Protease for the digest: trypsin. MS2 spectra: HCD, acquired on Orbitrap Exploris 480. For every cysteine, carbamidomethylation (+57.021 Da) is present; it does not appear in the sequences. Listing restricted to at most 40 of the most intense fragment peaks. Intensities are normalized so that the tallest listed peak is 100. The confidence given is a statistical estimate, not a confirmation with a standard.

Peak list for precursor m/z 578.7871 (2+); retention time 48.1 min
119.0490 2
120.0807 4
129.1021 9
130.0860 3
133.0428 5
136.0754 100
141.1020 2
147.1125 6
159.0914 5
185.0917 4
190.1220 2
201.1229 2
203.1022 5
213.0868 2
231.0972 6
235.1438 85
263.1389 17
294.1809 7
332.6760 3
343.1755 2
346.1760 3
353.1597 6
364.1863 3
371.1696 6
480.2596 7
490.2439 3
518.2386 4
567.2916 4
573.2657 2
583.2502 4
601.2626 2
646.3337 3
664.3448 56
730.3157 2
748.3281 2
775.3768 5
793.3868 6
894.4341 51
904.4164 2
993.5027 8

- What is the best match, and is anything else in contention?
  YVTEPSWFK, 0.99

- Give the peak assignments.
  120.0807: imm F | 129.1021: y1-H2O | 130.0860: y1-NH3 | 136.0754: imm Y | 147.1125: y1 | 159.0914: imm W | 185.0917: int. PS | 201.1229: int. VT | 203.1022: int. TE-CO | 213.0868: int. TE-H2O | 231.0972: int. TE | 235.1438: a2 | 263.1389: b2 | 294.1809: y2 | 332.6760: y5++ | 346.1760: b3-H2O | 353.1597: int. PSW-H2O | 364.1863: b3 | 371.1696: int. PSW | 480.2596: y3 | 518.2386: int. PSWF | 567.2916: y4 | 646.3337: y5-H2O | 664.3448: y5 | 775.3768: y6-H2O | 793.3868: y6 | 894.4341: y7 | 993.5027: y8